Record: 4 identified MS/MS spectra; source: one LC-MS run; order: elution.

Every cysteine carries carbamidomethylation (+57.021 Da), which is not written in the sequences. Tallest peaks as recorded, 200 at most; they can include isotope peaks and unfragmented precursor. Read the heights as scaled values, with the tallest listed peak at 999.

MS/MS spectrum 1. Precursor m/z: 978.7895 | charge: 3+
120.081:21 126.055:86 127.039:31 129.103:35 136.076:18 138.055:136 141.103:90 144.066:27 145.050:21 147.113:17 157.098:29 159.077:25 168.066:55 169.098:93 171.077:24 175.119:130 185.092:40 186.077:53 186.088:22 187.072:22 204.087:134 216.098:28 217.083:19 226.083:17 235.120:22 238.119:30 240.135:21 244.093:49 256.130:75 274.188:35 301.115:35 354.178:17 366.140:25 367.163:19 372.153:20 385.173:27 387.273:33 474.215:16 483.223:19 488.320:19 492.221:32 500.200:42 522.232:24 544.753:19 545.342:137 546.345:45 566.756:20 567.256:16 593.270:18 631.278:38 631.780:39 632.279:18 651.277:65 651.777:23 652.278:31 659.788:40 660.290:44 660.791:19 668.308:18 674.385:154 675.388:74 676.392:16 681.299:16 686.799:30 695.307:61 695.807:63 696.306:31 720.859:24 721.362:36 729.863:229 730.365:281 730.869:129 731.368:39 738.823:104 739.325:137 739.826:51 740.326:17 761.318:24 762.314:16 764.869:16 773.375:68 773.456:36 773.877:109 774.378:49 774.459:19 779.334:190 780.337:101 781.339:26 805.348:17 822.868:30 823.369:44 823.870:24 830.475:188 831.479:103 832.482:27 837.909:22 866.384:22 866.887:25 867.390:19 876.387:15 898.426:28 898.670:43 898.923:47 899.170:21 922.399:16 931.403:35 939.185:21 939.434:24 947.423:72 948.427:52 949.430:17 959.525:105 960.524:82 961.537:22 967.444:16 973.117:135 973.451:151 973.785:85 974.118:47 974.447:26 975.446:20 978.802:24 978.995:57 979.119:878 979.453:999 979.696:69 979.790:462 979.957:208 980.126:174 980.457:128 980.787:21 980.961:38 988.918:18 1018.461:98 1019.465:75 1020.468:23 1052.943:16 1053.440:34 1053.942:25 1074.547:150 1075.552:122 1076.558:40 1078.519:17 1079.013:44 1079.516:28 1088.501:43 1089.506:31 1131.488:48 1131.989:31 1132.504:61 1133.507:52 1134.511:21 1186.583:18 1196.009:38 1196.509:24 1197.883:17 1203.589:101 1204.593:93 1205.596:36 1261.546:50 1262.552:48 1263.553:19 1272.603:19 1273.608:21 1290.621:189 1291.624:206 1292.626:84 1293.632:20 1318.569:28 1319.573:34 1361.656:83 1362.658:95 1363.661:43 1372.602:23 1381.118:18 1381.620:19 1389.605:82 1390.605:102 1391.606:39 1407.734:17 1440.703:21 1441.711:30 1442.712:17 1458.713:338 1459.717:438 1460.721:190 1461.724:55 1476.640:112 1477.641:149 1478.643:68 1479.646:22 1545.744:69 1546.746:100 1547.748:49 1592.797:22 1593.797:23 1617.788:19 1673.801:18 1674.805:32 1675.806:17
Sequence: ADTPHEQPAANEGASPASEDEGVEGTLVR
Probability correct: 0.99
PTMs: none
Chemical formula: C120H188N36O50
Bond coverage: 26 of 28
Order taken from the database: A1-D2, T3-P4
Labelled peaks:
mz,ion
175.119,y1
274.188,y2
387.273,y3
488.320,y4
545.342,y5
674.385,y6
773.456,y7
830.475,y8
959.525,y9
1074.547,y10
1203.589,y11
1290.621,y12
1361.656,y13
1458.713,y14
729.863,y14 2+
1545.744,y15
773.375,y15 2+
1673.801,y17
1078.519,y22 2+
187.072,b2
385.173,b4
522.232,b5
651.277,b6
779.334,b7
876.387,b8
947.423,b9
474.215,b9 2+
1018.461,b10
1132.504,b11
566.756,b11 2+
1261.546,b12
631.278,b12 2+
1318.569,b13
659.788,b13 2+
1389.605,b14
695.307,b14 2+
1476.640,b15
738.823,b15 2+
822.868,b17 2+
866.384,b18 2+
1052.943,b21 2+
1272.603,y12-H2O
1440.703,y14-H2O
720.859,y14-H2O 2+
764.869,y15-NH3 2+
367.163,b4-H2O
761.318,b7-H2O
686.799,b14-NH3 2+
922.399,b19-NH3 2+
159.077,a2
973.117,parent-NH3 3+
129.103,internal GV-CO
141.103,internal PA-CO
157.098,internal GV
169.098,internal PA
185.092,internal SP
186.088,internal AN
216.098,internal GAS
217.083,internal DT
226.083,internal NE-H2O
235.120,internal PH
238.119,internal ASP-H2O
240.135,internal PAA
244.093,internal NE
256.130,internal ASP
301.115,internal NEG
354.178,internal PAAN
372.153,internal ANEG
483.223,internal PAANE
492.221,internal PHEQ
500.200,internal PASED
546.345,y5 isotope
567.256,b11 2+ isotope
631.780,b12 2+ isotope
632.279,b12 2+ 2nd isotope
652.278,b6 isotope
660.290,b13 2+ isotope
660.791,b13 2+ 2nd isotope
675.388,y6 isotope
676.392,y6 2nd isotope
695.807,b14 2+ isotope
696.306,b14 2+ 2nd isotope
721.362,y14-H2O 2+ isotope
730.365,y14 2+ isotope
730.869,y14 2+ 2nd isotope
731.368,y14 2+ 3rd isotope
739.325,b15 2+ isotope
739.826,b15 2+ 2nd isotope
740.326,b15 2+ 3rd isotope
762.314,b7-H2O isotope
773.877,y15 2+ isotope
774.378,y15 2+ 2nd isotope
774.459,y7 isotope
780.337,b7 isotope
781.339,b7 2nd isotope
823.369,b17 2+ isotope
823.870,b17 2+ 2nd isotope
831.479,y8 isotope
832.482,y8 2nd isotope
866.887,b18 2+ isotope
867.390,b18 2+ 2nd isotope
948.427,b9 isotope
949.430,b9 2nd isotope
960.524,y9 isotope
973.451,parent-NH3 3+ isotope
973.785,parent-NH3 3+ 2nd isotope
974.118,parent-NH3 3+ 3rd isotope
1019.465,b10 isotope
1020.468,b10 2nd isotope
1053.440,b21 2+ isotope
1053.942,b21 2+ 2nd isotope
1075.552,y10 isotope
1076.558,y10 2nd isotope
1133.507,b11 isotope
1134.511,b11 2nd isotope
1204.593,y11 isotope
1205.596,y11 2nd isotope
1262.552,b12 isotope
1263.553,b12 2nd isotope
1273.608,y12-H2O isotope
1291.624,y12 isotope
1292.626,y12 2nd isotope
1293.632,y12 3rd isotope
1319.573,b13 isotope
1362.658,y13 isotope
1363.661,y13 2nd isotope
1390.605,b14 isotope
1391.606,b14 2nd isotope
1441.711,y14-H2O isotope
1442.712,y14-H2O 2nd isotope
1459.717,y14 isotope
1460.721,y14 2nd isotope
1461.724,y14 3rd isotope
1477.641,b15 isotope
1478.643,b15 2nd isotope
1479.646,b15 3rd isotope
1546.746,y15 isotope
1547.748,y15 2nd isotope
1674.805,y17 isotope
1675.806,y17 2nd isotope

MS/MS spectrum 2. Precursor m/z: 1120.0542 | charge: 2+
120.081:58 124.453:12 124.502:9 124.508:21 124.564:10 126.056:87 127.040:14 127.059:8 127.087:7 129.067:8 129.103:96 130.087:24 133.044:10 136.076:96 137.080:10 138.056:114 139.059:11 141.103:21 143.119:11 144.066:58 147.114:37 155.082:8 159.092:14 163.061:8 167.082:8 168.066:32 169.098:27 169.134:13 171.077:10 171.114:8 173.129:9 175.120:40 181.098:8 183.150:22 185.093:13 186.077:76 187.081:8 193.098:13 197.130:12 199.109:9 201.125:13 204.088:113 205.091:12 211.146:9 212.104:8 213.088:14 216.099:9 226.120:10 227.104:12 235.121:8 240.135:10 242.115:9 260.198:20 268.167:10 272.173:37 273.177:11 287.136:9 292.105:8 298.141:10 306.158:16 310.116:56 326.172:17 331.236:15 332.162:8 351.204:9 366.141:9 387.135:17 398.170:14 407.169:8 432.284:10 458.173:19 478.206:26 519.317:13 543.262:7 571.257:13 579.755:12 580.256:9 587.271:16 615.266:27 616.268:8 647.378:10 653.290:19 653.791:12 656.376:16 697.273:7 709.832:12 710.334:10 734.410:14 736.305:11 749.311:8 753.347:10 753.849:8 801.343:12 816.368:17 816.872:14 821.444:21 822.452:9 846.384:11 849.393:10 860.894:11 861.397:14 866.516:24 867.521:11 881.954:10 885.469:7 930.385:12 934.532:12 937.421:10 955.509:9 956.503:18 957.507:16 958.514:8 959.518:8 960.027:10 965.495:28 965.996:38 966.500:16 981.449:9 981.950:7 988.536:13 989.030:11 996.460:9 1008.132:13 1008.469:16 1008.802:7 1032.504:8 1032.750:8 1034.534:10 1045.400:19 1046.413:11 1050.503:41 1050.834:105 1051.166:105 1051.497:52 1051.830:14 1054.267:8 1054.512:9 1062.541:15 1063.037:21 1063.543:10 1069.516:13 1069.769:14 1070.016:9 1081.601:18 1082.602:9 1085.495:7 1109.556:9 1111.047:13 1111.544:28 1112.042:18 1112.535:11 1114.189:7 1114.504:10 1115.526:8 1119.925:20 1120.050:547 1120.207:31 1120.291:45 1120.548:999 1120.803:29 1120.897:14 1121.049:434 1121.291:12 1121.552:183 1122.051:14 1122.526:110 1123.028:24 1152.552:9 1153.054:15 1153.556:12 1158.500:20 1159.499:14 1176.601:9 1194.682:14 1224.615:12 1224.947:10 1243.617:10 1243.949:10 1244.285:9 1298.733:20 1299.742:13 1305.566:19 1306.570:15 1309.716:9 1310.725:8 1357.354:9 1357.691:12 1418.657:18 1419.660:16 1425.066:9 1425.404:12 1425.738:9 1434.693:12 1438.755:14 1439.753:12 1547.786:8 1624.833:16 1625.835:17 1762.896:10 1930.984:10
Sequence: DGHPAHWEDIFLSSGASTAIK
Probability correct: 0.99
PTMs: none
Chemical formula: C100H147N27O32
Bond coverage: 18 of 20
Order taken from the database: G2-H3, G15-A16
Labelled peaks:
mz,ion
147.114,y1
260.198,y2
331.236,y3
432.284,y4
519.317,y5
647.378,y7
734.410,y8
821.444,y9
934.532,y10
1081.601,y11
1194.682,y12
1309.716,y13
1438.755,y14
1624.833,y15
965.495,y18 2+
1062.541,y20 2+
310.116,b3
407.169,b4
478.206,b5
615.266,b6
801.343,b7
930.385,b8
1158.500,b10
579.755,b10 2+
1305.566,b11
653.290,b11 2+
1418.657,b12
709.832,b12 2+
753.347,b13 2+
860.894,b16 2+
129.103,y1-H2O
130.087,y1-NH3
292.105,b3-H2O
816.368,b15-H2O 2+
981.449,b19-H2O 2+
587.271,a6
1111.047,parent-H2O 2+
1111.544,parent-NH3 2+
1120.050,parent 2+
216.099,internal SGA
306.158,internal HPA
736.305,internal PAHWED
120.081,F immonium
159.092,W immonium
580.256,b10 2+ isotope
616.268,b6 isotope
653.791,b11 2+ isotope
710.334,b12 2+ isotope
753.849,b13 2+ isotope
816.872,b15-H2O 2+ isotope
822.452,y9 isotope
861.397,b16 2+ isotope
965.996,y18 2+ isotope
966.500,y18 2+ 2nd isotope
981.950,b19-H2O 2+ isotope
1063.037,y20 2+ isotope
1063.543,y20 2+ 2nd isotope
1082.602,y11 isotope
1112.042,parent-NH3 2+ isotope
1112.535,parent-NH3 2+ 2nd isotope
1120.548,parent 2+ isotope
1121.049,parent 2+ 2nd isotope
1121.552,parent 2+ 3rd isotope
1159.499,b10 isotope
1306.570,b11 isotope
1310.725,y13 isotope
1419.660,b12 isotope
1439.753,y14 isotope
1625.835,y15 isotope

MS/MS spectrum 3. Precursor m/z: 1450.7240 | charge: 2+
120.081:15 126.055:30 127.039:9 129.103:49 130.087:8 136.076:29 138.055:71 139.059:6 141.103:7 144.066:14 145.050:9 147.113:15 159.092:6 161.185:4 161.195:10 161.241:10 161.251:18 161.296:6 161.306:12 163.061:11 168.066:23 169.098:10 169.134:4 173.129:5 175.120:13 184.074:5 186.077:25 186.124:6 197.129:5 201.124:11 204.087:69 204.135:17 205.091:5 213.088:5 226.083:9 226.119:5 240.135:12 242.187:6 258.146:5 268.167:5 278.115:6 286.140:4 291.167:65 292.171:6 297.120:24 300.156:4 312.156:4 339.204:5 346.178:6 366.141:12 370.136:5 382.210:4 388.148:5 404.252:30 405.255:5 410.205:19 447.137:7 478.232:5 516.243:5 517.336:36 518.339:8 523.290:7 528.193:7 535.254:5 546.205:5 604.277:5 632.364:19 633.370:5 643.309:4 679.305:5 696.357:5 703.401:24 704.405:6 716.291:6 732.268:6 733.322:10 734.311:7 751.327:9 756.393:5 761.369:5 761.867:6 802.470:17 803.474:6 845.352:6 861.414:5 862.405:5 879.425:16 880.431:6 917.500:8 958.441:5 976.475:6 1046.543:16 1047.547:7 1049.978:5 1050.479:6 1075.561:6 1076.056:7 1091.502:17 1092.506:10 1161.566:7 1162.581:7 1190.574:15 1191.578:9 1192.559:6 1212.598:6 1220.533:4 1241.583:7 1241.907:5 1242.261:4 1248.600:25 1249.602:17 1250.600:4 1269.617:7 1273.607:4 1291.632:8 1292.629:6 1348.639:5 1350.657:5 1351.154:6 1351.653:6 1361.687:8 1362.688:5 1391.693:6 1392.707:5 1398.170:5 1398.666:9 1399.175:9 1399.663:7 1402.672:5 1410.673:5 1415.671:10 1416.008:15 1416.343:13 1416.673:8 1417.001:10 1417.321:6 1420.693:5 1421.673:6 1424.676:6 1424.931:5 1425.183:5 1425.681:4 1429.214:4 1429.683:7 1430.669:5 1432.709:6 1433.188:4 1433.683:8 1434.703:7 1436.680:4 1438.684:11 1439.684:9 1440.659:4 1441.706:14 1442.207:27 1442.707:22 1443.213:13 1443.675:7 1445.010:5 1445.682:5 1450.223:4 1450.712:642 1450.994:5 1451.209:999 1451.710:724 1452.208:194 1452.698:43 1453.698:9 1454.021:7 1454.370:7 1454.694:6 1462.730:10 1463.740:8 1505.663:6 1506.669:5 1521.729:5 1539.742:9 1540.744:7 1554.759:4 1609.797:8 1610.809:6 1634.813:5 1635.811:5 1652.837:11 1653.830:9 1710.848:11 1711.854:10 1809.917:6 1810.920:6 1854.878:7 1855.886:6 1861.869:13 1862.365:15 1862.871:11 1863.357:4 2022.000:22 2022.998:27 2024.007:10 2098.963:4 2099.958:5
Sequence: VTYNGSEKPDVTFTISDEDVADLISGK
Probability correct: 0.99
PTMs: none
Chemical formula: C126H198N30O48
Bond coverage: 23 of 26
Order taken from the database: V1-T2, Y3-N4, S6-E7
Labelled peaks:
mz,ion
147.113,y1
204.135,y2
291.167,y3
404.252,y4
517.336,y5
632.364,y6
703.401,y7
802.470,y8
917.500,y9
1046.543,y10
1161.566,y11
1248.600,y12
1361.687,y13
1462.730,y14
1609.797,y15
1710.848,y16
1809.917,y17
2022.000,y19
1075.561,y20 2+
1350.657,y25 2+
201.124,b2
478.232,b4
535.254,b5
751.327,b7
879.425,b8
976.475,b9
1091.502,b10
1190.574,b11
1291.632,b12
1438.684,b13
1539.742,b14
1652.837,b15
1854.878,b17
2098.963,b19
1049.978,b19 2+
129.103,y1-H2O
130.087,y1-NH3
186.124,y2-H2O
346.178,b3-H2O
604.277,b6-H2O
733.322,b7-H2O
861.414,b8-H2O
862.405,b8-NH3
1273.607,b12-H2O
1420.693,b13-H2O
1421.673,b13-NH3
1521.729,b14-H2O
761.369,b14-H2O 2+
761.867,b14-NH3 2+
1634.813,b15-H2O
173.129,a2
1162.581,a11
1441.706,parent-H2O 2+
1442.207,parent-NH3 2+
1450.712,parent 2+
213.088,internal PD
240.135,internal EK-H2O
258.146,internal EK
278.115,internal YN
286.140,internal DVA
300.156,internal ADL
312.156,internal PDV
388.148,internal NGSE
447.137,internal SDED
120.081,F immonium
136.076,Y immonium
292.171,y3 isotope
405.255,y4 isotope
518.339,y5 isotope
633.370,y6 isotope
704.405,y7 isotope
803.474,y8 isotope
880.431,b8 isotope
1047.547,y10 isotope
1050.479,b19 2+ isotope
1076.056,y20 2+ isotope
1092.506,b10 isotope
1191.578,b11 isotope
1249.602,y12 isotope
1250.600,y12 2nd isotope
1292.629,b12 isotope
1351.154,y25 2+ isotope
1351.653,y25 2+ 2nd isotope
1362.688,y13 isotope
1439.684,b13 isotope
1442.707,parent-NH3 2+ isotope
1443.213,parent-NH3 2+ 2nd isotope
1451.209,parent 2+ isotope
1451.710,parent 2+ 2nd isotope
1452.208,parent 2+ 3rd isotope
1463.740,y14 isotope
1540.744,b14 isotope
1610.809,y15 isotope
1635.811,b15-H2O isotope
1653.830,b15 isotope
1711.854,y16 isotope
1810.920,y17 isotope
1855.886,b17 isotope
2022.998,y19 isotope
2024.007,y19 2nd isotope
2099.958,b19 isotope

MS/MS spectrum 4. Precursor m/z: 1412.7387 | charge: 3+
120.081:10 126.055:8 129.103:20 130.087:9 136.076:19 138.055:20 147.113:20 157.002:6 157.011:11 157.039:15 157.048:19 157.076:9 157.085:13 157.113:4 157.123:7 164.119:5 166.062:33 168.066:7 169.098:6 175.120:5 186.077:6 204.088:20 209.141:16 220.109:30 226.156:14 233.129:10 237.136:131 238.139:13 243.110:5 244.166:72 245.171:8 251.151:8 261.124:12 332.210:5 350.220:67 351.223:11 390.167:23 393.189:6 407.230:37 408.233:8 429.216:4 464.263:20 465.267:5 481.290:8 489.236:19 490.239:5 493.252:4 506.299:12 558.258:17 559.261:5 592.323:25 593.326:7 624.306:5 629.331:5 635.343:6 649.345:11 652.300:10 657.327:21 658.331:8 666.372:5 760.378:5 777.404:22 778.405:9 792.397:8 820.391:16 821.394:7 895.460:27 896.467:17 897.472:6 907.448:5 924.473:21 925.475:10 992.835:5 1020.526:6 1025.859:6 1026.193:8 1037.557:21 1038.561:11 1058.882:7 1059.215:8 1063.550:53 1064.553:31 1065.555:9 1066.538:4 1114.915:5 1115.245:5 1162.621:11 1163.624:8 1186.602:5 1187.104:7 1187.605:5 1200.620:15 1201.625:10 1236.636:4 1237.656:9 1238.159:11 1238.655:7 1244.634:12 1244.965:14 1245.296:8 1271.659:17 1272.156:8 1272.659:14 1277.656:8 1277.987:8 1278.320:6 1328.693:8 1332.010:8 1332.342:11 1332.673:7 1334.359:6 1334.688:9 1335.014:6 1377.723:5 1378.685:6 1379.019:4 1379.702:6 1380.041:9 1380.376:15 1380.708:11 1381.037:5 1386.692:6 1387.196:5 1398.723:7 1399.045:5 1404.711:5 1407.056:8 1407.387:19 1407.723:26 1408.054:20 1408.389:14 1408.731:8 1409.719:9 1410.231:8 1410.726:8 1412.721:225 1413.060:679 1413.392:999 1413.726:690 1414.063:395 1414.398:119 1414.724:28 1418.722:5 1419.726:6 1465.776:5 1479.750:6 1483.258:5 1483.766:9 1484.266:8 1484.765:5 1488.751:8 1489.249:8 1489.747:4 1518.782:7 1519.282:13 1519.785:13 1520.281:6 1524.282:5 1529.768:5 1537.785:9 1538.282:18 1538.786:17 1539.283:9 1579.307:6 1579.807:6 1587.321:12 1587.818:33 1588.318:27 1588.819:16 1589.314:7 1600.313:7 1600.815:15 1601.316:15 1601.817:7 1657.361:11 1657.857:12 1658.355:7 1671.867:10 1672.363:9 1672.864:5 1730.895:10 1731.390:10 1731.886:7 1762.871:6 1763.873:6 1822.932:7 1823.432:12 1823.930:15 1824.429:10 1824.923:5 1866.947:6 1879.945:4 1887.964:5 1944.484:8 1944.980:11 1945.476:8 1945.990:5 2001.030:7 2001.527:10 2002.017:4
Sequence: VHLNQGQFLYAFYIAVIQRPDCHGFVVPAPYEVYPK
Probability correct: 0.99
PTMs: only the fixed ones
Chemical formula: C202H291N49O50S
Bond coverage: 23 of 35
Order taken from the database: Y13-V16, I17-D21, C22-H23, G24-V26, P28-A29, P30-Y31
Labelled peaks:
mz,ion
147.113,y1
244.166,y2
407.230,y3
506.299,y4
635.343,y5
895.460,y7
1063.550,y9
1162.621,y10
1465.776,y13
1762.871,y15
1186.602,y20 2+
1409.719,y24 2+
1483.258,y25 2+
1518.782,y26 2+
1600.313,y27 2+
1822.932,y31 2+
1379.702,y35 3+
237.136,b2
350.220,b3
464.263,b4
592.323,b5
649.345,b6
777.404,b7
924.473,b8
1037.557,b9
1200.620,b10
1271.659,b11
1418.722,b12
1237.656,b21 2+
1537.785,b26 2+
1587.321,b27 2+
129.103,y1-H2O
130.087,y1-NH3
226.156,y2-H2O
332.210,b3-H2O
760.378,b7-NH3
907.448,b8-NH3
1020.526,b9-NH3
209.141,a2
1407.056,parent-NH3 3+
1412.721,parent 3+
169.098,internal PA
233.129,internal PY-CO
243.110,internal NQ
251.151,internal HL
261.124,internal PY
390.167,internal PYE
429.216,internal PAPY
489.236,internal PYEV
493.252,internal HLNQ
558.258,internal PAPYE
652.300,internal PYEVY
657.327,internal PAPYEV
120.081,F immonium
136.076,Y immonium
238.139,b2 isotope
245.171,y2 isotope
351.223,b3 isotope
408.233,y3 isotope
465.267,b4 isotope
490.239,internal PYEV isotope
559.261,internal PAPYE isotope
593.326,b5 isotope
658.331,internal PAPYEV isotope
778.405,b7 isotope
896.467,y7 isotope
897.472,y7 2nd isotope
925.475,b8 isotope
1038.561,b9 isotope
1064.553,y9 isotope
1065.555,y9 2nd isotope
1163.624,y10 isotope
1187.104,y20 2+ isotope
1187.605,y20 2+ 2nd isotope
1201.625,b10 isotope
1238.159,b21 2+ isotope
1238.655,b21 2+ 2nd isotope
1272.659,b11 isotope
1380.041,y35 3+ isotope
1380.376,y35 3+ 2nd isotope
1380.708,y35 3+ 3rd isotope
1407.387,parent-NH3 3+ isotope
1407.723,parent-NH3 3+ 2nd isotope
1408.054,parent-NH3 3+ 3rd isotope
1410.231,y24 2+ isotope
1410.726,y24 2+ 2nd isotope
1413.060,parent 3+ isotope
1413.392,parent 3+ 2nd isotope
1413.726,parent 3+ 3rd isotope
1419.726,b12 isotope
1483.766,y25 2+ isotope
1484.266,y25 2+ 2nd isotope
1484.765,y25 2+ 3rd isotope
1519.282,y26 2+ isotope
1519.785,y26 2+ 2nd isotope
1520.281,y26 2+ 3rd isotope
1538.282,b26 2+ isotope
1538.786,b26 2+ 2nd isotope
1539.283,b26 2+ 3rd isotope
1587.818,b27 2+ isotope
1588.318,b27 2+ 2nd isotope
1588.819,b27 2+ 3rd isotope
1600.815,y27 2+ isotope
1601.316,y27 2+ 2nd isotope
1601.817,y27 2+ 3rd isotope
1763.873,y15 isotope
1823.432,y31 2+ isotope
1823.930,y31 2+ 2nd isotope
1824.429,y31 2+ 3rd isotope

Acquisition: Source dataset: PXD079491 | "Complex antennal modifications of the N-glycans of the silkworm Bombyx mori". The sample is from Bombyx mori. Recorded for this sample: extract: HILIC glycopeptide enrichment, trypsin in-solution digest. Proteins were subjected to digestion with trypsin. For these measurements the instrument was Q Exactive HF and fragmentation was done by HCD.